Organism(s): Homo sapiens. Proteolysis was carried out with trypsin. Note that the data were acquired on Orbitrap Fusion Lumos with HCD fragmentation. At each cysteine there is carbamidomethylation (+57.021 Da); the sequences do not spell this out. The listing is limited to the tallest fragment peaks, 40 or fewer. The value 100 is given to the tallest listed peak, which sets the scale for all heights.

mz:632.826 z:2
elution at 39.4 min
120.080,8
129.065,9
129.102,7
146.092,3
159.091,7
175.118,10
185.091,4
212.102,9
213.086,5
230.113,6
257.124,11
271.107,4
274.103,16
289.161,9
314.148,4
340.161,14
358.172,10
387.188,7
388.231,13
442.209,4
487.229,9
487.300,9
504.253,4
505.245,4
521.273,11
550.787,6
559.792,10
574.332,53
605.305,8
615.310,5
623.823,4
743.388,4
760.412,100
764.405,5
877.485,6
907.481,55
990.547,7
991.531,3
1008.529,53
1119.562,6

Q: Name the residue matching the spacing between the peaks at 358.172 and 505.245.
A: Gap: 147.073 | Match: phenylalanine (F) | Residue mass: 147.068

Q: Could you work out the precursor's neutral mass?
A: That works out to 1263.637 Da: (m/z − 1.00728) × 2.

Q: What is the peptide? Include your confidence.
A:
* GAQTFWSVVNR - 99%

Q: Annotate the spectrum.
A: 120.080 is imm. F, 129.065 is b2, 159.091 is imm. W, 175.118 is y1, 212.102 is int. QT-18, 230.113 is int. QT, 257.124 is b3, 289.161 is y2, 340.161 is b4-18, 358.172 is b4, 388.231 is y3, 487.229 is b5-18, 487.300 is y4, 505.245 is b5, 559.792 is y9-18^2+, 574.332 is y5, 623.823 is p-18^2+, 743.388 is y6-17, 760.412 is y6, 907.481 is y7, 1008.529 is y8, 1119.562 is y9-17

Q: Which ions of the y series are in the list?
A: y1, y2, y3, y4, y5, y6, y7 and y8.